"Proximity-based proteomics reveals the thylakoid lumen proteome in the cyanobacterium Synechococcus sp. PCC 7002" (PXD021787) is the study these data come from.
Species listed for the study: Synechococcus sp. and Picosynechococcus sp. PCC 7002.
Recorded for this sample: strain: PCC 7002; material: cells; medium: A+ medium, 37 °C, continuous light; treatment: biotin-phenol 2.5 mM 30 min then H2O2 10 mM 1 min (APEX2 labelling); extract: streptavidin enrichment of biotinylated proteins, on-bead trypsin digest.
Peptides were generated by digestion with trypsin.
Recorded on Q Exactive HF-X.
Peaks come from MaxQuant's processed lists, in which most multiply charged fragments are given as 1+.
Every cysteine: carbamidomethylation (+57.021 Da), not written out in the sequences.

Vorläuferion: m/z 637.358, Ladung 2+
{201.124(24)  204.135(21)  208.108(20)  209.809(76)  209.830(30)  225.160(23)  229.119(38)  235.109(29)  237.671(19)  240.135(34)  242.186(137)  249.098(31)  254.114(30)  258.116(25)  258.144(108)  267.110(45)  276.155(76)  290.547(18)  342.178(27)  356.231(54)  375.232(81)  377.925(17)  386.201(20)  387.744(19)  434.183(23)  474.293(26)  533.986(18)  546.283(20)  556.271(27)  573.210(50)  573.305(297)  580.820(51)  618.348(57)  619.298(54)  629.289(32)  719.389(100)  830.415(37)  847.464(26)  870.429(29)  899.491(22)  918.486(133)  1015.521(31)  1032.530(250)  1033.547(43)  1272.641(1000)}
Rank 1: LKNAQTGSVVEK
Confidence: 0.99
Bond coverage: 9 of 11
Identified fragments: 276.155 [y(2)]; 474.293 [y(4)]; 618.348 [y(6)]; 719.389 [y(7)]; 847.464 [y(8)]; 918.486 [y(9)]; 1032.530 [y(10)]; 580.820 [y(11)^2]; 242.186 [b(2)]; 356.231 [b(3)]; 899.491 [b(9)]; 258.144 [y(2)-H2O]; 830.415 [y(8)-NH3]; 1015.521 [y(10)-NH3]; 225.160 [b(2)-NH3]